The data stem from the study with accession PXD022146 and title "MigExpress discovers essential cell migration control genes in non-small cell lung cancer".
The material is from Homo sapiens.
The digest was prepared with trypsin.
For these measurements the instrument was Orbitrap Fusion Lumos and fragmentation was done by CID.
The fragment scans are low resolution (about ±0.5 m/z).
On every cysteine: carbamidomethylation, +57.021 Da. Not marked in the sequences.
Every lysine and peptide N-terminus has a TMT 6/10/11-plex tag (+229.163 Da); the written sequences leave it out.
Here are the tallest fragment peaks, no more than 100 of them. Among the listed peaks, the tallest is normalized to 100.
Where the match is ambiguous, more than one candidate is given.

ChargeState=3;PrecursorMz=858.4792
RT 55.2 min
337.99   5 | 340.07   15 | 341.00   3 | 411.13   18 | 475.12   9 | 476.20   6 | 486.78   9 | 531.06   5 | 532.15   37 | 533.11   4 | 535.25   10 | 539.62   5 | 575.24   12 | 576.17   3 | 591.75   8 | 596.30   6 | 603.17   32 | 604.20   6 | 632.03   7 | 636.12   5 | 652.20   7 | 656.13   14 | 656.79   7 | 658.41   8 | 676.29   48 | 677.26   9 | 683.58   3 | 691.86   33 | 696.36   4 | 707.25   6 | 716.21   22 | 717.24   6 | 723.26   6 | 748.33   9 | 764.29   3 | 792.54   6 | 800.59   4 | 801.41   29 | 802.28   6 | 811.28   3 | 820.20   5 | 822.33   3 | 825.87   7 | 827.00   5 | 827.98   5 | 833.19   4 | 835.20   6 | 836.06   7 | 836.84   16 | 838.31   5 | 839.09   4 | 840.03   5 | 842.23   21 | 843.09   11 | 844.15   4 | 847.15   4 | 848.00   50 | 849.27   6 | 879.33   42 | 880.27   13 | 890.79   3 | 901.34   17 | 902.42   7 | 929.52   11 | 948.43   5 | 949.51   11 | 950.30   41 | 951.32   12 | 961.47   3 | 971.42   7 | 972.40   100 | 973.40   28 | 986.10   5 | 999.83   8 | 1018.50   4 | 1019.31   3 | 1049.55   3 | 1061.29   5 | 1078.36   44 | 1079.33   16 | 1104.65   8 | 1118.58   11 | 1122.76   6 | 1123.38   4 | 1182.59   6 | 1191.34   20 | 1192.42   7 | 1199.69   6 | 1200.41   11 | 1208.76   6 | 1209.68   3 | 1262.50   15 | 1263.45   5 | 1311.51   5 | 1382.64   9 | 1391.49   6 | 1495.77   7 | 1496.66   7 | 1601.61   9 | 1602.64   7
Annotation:
- 337.99: y2
- 475.12: y3
- 532.15: y4
- 603.17: y5
- 716.21: y6
- 879.33: y7
- 950.30: y8
- 1078.36: y9
- 539.62: y9 2+
- 596.30: y10 2+
- 1262.50: y11
- 1391.49: y12
- 696.36: y12 2+
- 1601.61: y14
- 801.41: y14 2+
- 836.84: y15 2+
- 949.51: y17 2+
- 999.83: y18 2+
- 1049.55: y19 2+
- 575.24: b3
- 676.29: b4
- 901.34: b6
- 972.40: b7
- 486.78: b7 2+
- 535.25: b8 2+
- 1182.59: b9
- 1311.51: b10
- 656.13: b10 2+
- 1382.64: b11
- 691.86: b11 2+
- 1495.77: b12
- 748.33: b12 2+
- 848.00: b14 2+
- 929.52: b15 2+
- 986.10: b16 2+
- 1118.58: b19 2+
- 1200.41: b20 2+
- 533.11: y4 iso1
- 576.17: b3 iso1
- 604.20: y5 iso1
- 677.26: b4 iso1
- 717.24: y6 iso1
- 880.27: y7 iso1
- 902.42: b6 iso1
- 951.32: y8 iso1
- 973.40: b7 iso1
- 1079.33: y9 iso1
- 1263.45: y11 iso1
- 1496.66: b12 iso1
- 1602.64: y14 iso1
Assignment: VFVTPQAPLEAIQAYLAGHYR
ID confidence: secure, 99%
Calculated monoisotopic mass: 2572.4005 Da
Precursor mass error: +5.9 ppm
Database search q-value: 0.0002
From protein: E3 ubiquitin-protein ligase RNF213 (RNF213, Q63HN8)
Position in protein: 1948-1968
Organism: Homo sapiens
Order not shown by the fragments: V1-F2, P5-Q6